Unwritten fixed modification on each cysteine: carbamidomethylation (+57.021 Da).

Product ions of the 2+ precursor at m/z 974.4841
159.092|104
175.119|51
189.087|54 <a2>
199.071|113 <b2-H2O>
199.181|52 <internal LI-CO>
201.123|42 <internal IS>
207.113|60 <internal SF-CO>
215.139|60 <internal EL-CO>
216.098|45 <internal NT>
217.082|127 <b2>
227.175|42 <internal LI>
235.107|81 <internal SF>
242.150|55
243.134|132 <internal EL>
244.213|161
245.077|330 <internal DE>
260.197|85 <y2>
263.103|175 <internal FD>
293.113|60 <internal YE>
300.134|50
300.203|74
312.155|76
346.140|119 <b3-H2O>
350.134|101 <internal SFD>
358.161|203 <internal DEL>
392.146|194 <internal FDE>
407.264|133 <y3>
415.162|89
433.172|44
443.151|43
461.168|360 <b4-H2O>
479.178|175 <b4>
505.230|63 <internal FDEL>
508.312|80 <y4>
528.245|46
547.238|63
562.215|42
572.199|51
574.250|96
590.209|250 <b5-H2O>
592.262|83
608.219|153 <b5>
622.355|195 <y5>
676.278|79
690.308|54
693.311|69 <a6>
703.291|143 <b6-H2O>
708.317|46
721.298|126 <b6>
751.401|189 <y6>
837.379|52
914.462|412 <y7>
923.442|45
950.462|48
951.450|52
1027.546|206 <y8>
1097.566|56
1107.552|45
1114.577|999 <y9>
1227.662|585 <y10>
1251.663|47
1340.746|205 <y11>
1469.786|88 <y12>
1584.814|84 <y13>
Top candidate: ESFDELISLYENTFLK
Est. probability: 0.99
PTMs: none
Calculated mass: 1946.9513 Da
Precursor error: +1.2 ppm
Backbone bonds with an ion: 13 of 15
Protein: Putative transcription enhancer protein (EHI_140650, C4M3N7)
Residues: 594-609
Order not shown by the fragments: E1-S2, L15-K16

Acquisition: This one is from Entamoeba histolytica HM-1:IMSS. The protein sample was treated with trypsin for digestion. MS instrument: Orbitrap Fusion Lumos.